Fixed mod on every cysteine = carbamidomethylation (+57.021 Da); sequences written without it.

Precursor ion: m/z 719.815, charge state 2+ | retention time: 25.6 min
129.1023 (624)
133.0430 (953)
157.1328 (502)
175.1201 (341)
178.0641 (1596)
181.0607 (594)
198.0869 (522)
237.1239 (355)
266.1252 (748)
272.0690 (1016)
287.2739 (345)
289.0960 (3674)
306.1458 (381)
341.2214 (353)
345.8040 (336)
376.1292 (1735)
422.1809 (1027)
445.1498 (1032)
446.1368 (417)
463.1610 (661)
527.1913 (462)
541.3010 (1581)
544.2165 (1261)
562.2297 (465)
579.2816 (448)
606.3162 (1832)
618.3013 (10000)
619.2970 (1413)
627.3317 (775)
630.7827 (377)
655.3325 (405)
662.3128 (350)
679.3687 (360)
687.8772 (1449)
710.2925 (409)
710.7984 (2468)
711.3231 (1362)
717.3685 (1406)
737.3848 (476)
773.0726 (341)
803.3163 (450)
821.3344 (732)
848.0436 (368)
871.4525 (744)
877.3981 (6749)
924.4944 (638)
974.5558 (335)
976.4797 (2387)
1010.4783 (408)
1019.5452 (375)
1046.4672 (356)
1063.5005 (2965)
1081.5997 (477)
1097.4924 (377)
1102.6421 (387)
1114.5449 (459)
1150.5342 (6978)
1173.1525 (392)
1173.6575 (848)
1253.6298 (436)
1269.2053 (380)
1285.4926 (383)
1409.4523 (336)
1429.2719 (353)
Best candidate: CQSSVCVPVSCR
Estimated confidence: 0.99
Not ruled out: none
Mods: only the fixed ones
Chemical formula: C55H95N19O20S3
Matched intensity: 61%
Bond coverage: 8 of 11
Precursor neutral mass: 1437.615 Da
Ions assigned: 133.0430 is a1 | 175.1201 is y1 | 272.0690 is b2-NH3 | 289.0960 is b2 | 376.1292 is b3 | 422.1809 is y3 | 445.1498 is b4-H2O | 446.1368 is b4-NH3 | 463.1610 is b4 | 544.2165 is b5-H2O | 562.2297 is b5 | 618.3013 is y5 | 717.3685 is y6 | 803.3163 is b7-H2O | 821.3344 is b7 | 877.3981 is y7 | 976.4797 is y8 | 1046.4672 is y9-NH3 | 1063.5005 is y9 | 1150.5342 is y10

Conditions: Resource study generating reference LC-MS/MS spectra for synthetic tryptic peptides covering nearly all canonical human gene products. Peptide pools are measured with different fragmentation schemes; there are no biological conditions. The sample: run type: standard. The technique used to fragment the peptides was HCD. Material: synthetic peptides.